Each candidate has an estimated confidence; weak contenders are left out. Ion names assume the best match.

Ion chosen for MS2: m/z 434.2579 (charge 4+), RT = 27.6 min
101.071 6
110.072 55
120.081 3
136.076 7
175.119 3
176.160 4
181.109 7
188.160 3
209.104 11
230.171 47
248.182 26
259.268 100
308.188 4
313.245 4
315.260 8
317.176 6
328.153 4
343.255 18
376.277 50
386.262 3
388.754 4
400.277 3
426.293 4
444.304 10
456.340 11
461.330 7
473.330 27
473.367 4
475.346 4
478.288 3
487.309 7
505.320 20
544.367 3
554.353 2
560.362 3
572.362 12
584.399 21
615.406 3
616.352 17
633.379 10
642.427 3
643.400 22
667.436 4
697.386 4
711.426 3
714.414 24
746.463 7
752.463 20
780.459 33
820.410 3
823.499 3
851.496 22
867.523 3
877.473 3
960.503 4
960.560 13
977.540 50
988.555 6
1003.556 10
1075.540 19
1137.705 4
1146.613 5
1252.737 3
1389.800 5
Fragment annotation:
y1 +K(+229.16) 376.277
y2 +E 505.320
y3 +Q 633.379
y4 +L 746.463
b1 +(+229.16)-I 343.255
b2 +T 444.304
b3 +Q 572.362
b4 +A 643.400
b5 +H 780.459
b6 +A 851.496
b7 +H 988.555
y2-H2O 487.309
y3-NH3 616.352
y3-H2O 2+ 308.188
b2-H2O 426.293
b3-H2O 554.353
a1 315.260
a3 544.367
a4 615.406
a5 752.463
a6 823.499
a7 960.560
Q immonium 101.071
H immonium 110.072
intact tag 230.171
Hits:
- (+229.16)-ITQAHAHLQEK(+229.16): 0.99
Modifications: a TMT 6/10/11-plex tag on the N-terminus and a TMT 6/10/11-plex tag on K11; Formula: C71[13C]8H130N20[15N]2O21; Theoretical neutral mass: 1732.9990 Da; Precursor error: +2.0 ppm; Explained intensity: 49%; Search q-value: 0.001; Protein match: Spore coat protein S (cotS, P46914); Protein positions: 61-71; Protein's organism: Bacillus subtilis; Stretches of unproven order: none

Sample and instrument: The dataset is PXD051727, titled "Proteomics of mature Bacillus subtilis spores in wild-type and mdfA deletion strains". Material from Bacillus subtilis PY79 was analysed. Conditions of this sample: strain: PY79; material: mature spores; extract: high pH reversed-phase peptide fraction; fraction: 4. Proteins were proteolysed with trypsin. Mass spectrometer: Orbitrap Fusion.